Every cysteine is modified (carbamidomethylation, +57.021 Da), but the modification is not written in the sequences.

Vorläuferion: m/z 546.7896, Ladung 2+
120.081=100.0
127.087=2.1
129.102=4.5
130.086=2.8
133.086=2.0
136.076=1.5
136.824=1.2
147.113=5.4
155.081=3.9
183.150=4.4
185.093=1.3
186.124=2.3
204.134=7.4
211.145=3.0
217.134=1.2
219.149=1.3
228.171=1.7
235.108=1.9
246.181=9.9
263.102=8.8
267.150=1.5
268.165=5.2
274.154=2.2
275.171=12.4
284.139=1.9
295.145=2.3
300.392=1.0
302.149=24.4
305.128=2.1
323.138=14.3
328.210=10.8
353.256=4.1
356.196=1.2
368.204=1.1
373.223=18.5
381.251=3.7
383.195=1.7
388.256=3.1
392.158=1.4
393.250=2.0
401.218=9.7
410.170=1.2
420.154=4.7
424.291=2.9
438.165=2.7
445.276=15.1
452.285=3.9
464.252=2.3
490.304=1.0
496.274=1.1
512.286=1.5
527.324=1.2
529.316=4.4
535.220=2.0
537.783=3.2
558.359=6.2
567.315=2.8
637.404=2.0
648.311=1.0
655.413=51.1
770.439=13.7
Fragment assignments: 147.113 [y1 +K] | 204.134 [y2 +G] | 275.171 [y3 +A] | 388.256 [y4 +L] | 445.276 [y5 +G] | 558.359 [y6 +L] | 655.413 [y7 +P] | 328.210 [y7^2] | 770.439 [y8 +D] | 323.138 [b2 +[Formyl]-FF] | 438.165 [b3 +D] | 535.220 [b4 +P] | 129.102 [y1-H2O] | 130.086 [y1-NH3] | 186.124 [y2-H2O] | 305.128 [b2-H2O] | 420.154 [b3-H2O] | 295.145 [a2] | 410.170 [a3] | 537.783 [prec-H2O^2] | 183.150 [internal PL-CO] | 211.145 [internal PL] | 235.108 [internal FD-CO] | 263.102 [internal FD] | 268.165 [internal PLG] | 381.251 [internal PLGL] | 383.195 [internal DPLG] | 452.285 [internal PLGLA] | 120.081 [immonium F]
Top candidate: [Formyl]-FFDPLGLAGK
Certainty: moderate, 80%
Other possibilities: something else [very weak, 20%]
Neutral mass: 1091.565 Da

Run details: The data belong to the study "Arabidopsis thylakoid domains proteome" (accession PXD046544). Taxon: Arabidopsis thaliana. Protease for the digest: trypsin. Precursors were fragmented using HCD; instrument: Q Exactive.